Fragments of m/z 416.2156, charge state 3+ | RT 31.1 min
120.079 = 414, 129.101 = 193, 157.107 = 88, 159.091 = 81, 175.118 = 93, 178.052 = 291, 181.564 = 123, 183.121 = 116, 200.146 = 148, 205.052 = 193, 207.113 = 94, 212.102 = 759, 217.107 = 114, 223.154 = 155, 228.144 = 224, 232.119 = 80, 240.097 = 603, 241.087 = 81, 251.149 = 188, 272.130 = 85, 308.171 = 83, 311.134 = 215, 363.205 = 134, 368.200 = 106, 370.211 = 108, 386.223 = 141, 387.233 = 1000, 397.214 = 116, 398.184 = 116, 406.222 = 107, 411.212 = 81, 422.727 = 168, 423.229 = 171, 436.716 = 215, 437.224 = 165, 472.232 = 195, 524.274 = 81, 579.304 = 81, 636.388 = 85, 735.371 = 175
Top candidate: HLAMAPNHAVVS [90%]
Precursor error: -3.1 ppm
Matched intensity: 13%
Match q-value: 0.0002
Organism: Homo sapiens
Observed mass: 1245.625 Da
Assigned peaks:
251.149,b2
524.274,b5
735.371,b7
436.716,b8^2
472.232,b9^2
223.154,a2

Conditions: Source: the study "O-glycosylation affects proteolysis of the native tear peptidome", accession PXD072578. Sample origin: Homo sapiens. The spectra come from peptides that were not subjected to protease digestion. Mass spectrometer: Orbitrap Eclipse. Fragmentation method: HCD.